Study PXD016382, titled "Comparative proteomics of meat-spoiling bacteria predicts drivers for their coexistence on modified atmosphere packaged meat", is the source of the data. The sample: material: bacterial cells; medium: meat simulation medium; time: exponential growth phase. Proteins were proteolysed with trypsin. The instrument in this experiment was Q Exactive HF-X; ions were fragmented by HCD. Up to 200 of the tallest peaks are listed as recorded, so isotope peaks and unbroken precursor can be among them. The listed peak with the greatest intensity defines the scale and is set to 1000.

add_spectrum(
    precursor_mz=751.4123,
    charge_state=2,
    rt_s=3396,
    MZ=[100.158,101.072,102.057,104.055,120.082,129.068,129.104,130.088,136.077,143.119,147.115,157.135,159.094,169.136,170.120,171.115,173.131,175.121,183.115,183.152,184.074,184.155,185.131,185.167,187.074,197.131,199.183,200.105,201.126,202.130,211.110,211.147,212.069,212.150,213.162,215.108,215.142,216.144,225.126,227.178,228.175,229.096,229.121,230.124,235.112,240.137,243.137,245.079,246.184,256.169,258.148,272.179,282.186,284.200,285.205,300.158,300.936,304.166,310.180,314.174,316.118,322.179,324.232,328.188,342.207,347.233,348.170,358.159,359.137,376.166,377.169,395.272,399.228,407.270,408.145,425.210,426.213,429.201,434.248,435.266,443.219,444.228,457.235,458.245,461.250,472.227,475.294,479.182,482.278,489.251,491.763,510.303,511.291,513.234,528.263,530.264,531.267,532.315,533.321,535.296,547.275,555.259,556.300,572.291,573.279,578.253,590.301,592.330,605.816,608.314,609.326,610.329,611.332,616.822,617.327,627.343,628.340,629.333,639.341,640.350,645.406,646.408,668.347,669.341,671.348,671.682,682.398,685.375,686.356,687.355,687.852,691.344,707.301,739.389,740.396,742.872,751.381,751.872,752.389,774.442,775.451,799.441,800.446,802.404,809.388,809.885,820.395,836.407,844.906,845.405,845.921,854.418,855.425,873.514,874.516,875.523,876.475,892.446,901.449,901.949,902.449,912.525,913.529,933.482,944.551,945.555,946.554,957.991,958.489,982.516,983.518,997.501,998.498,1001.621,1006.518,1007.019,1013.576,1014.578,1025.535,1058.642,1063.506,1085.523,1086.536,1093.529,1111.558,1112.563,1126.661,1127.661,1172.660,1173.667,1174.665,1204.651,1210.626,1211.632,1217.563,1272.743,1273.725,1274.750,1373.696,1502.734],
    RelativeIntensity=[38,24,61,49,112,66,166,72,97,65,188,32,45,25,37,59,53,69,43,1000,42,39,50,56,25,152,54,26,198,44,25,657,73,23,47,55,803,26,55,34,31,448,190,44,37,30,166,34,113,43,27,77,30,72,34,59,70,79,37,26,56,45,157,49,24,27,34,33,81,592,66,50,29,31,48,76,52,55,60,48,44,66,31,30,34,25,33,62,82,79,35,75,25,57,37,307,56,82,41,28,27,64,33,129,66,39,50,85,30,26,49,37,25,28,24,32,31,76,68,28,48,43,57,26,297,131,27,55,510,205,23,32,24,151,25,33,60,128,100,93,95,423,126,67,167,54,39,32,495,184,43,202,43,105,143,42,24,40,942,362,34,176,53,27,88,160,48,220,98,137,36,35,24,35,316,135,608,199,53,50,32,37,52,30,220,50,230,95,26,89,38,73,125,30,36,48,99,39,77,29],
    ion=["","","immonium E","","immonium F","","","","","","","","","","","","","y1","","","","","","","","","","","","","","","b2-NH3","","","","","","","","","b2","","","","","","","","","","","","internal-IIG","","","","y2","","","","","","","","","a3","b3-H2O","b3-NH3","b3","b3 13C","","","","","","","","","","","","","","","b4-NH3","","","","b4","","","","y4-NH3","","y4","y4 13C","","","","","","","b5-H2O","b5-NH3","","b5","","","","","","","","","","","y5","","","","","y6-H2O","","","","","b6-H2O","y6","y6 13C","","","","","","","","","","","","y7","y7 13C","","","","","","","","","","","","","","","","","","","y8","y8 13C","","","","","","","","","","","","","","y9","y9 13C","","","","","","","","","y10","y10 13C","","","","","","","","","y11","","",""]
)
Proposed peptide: NNFITIIGVPEER (confidence 99%)
Modifications: none | Formula: C67H108N18O21 | Calculated mass: 1500.7936 Da | Share of listed intensity explained: 27% | Cleavages seen: 10 of 12 | Species: Leuconostoc gelidum | Neutral mass: 1500.810 Da
Another precursor seems to contribute: EVVDLAVEIGQTVK, 2+, precursor 750.43. Ions: 147.12 is y1 | 229.12 is b2 | 246.18 is y2 | 328.19 is b3 | 347.23 is y3 | 443.22 is b4 | 475.29 is y4 | 532.32 is y5 | 627.34 is b6 | 645.41 is y6 | 774.44 is y7 | 873.51 is y8 | 944.55 is y9 | 1172.66 is y11